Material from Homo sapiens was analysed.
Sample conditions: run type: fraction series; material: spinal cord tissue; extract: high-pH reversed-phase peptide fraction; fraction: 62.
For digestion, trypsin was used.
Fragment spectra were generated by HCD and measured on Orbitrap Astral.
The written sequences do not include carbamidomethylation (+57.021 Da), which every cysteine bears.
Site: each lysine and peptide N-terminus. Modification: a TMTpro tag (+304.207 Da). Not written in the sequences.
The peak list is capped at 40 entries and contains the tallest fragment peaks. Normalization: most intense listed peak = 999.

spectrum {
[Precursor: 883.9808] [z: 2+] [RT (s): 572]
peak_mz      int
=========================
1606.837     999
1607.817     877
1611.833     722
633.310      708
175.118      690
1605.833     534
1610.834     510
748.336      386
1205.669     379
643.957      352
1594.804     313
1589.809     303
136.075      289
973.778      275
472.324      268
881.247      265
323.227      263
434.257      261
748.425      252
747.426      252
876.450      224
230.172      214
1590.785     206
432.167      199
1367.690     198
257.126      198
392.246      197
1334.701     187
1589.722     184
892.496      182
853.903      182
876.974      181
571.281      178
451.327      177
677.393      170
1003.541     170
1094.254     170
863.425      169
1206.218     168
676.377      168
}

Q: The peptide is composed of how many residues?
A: A total of 12 residues.

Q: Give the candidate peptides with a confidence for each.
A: EELAQQYEAILR
Estimated confidence: 99%
Alternative assignments: none in contention

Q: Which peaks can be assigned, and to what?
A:
136.075	imm. Y
175.118	y1
434.257	b1
472.324	y4
676.377	b3
747.426	b4
892.496	y7
1003.541	b6

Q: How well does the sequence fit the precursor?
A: Expected m/z 883.9840; deviation -3.7 ppm.

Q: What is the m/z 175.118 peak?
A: m/z 175.118 represents y1, namely the last residue (R), charge 1+.

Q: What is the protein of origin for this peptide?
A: Synaptic vesicle glycoprotein 2A (SV2A, Q7L0J3), residues 146 to 157.